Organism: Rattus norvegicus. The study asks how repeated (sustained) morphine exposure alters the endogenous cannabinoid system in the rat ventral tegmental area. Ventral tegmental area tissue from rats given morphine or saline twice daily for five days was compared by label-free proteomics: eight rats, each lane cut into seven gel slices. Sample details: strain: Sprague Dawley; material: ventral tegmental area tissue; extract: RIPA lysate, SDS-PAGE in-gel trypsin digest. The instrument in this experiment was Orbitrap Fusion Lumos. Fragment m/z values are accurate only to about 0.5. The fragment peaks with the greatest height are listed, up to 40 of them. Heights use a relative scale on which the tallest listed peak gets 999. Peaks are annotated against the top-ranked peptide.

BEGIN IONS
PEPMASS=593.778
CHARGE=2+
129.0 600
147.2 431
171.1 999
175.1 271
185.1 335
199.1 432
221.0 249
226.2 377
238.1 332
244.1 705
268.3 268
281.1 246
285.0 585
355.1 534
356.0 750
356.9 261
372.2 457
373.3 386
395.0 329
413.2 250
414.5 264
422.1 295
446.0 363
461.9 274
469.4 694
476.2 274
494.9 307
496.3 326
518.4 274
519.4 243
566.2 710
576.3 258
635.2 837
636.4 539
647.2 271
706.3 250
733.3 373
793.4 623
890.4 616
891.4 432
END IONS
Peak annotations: 171.1 (a2), 244.1 (y2), 469.4 (y4), 793.4 (y8-H3PO4), 890.4 (y9-H3PO4), 372.2 (y3), 199.1 (b2), 891.4 (y8), 147.2 (y1), 226.2 (y2-H2O), 733.3 (y6), 446.0 (y9-H3PO4++ or y8++), 496.3 (y10-H3PO4++), 494.9 (y9++), 268.3 (a3), 706.3 (y7-H3PO4)
Matches: {"PTPSAPS[+79.9663]PQPK": "90%", "PTPS[+79.9663]APSPQPK": "5%"}
The doubt is over which residue is modified.
Chemical formula: C49H80N13O19P
Calculated mass: 1185.5431 Da
Explained intensity: 45%
Bond coverage: 7 of 10
Protein: Tyrosine 3-monooxygenase (Th, P04177)
Position in protein: 2-12
Taxon: Rattus norvegicus
Neutral mass: 1185.541 Da
Order not shown by the fragments: P1-T2, S4-A5, P6-S7